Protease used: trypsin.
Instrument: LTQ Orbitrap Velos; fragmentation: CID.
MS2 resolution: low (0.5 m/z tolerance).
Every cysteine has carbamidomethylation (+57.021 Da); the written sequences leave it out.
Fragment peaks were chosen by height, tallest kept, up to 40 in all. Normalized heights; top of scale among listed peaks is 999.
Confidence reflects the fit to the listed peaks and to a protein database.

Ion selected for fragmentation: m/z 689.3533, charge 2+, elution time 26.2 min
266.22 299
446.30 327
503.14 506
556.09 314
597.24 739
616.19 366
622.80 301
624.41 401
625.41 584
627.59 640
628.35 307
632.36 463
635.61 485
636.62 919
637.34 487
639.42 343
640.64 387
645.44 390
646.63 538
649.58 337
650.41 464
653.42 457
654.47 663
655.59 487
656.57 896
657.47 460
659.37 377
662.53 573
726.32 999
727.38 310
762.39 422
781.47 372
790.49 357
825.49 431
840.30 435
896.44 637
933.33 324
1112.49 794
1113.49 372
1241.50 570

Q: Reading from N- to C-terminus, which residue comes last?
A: Lysine [K].

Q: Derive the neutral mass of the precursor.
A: Evaluating 2 × (m/z − 1.00728) gives 1376.692 Da.

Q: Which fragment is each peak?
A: 597.24 -> y4 | 726.32 -> y5 | 825.49 -> y6 | 896.44 -> y7 | 1112.49 -> y9 | 1241.50 -> y10 | 266.22 -> b2 | 781.47 -> b7 | 727.38 -> y5 isotope | 1113.49 -> y9 isotope

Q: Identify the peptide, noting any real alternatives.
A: K[Label:13C(6)15N(2)]ESEAVEWQQK[Label:13C(6)15N(2)]
Estimated confidence: near certain, 99%

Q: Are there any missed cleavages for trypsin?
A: Missed cleavages: none.

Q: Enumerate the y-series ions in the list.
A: y4, y5, y6, y7, y9 and y10.

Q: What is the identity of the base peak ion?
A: The ion at m/z 726.32 is y5, corresponding to the last 5 residues (EWQQK), charge 1+.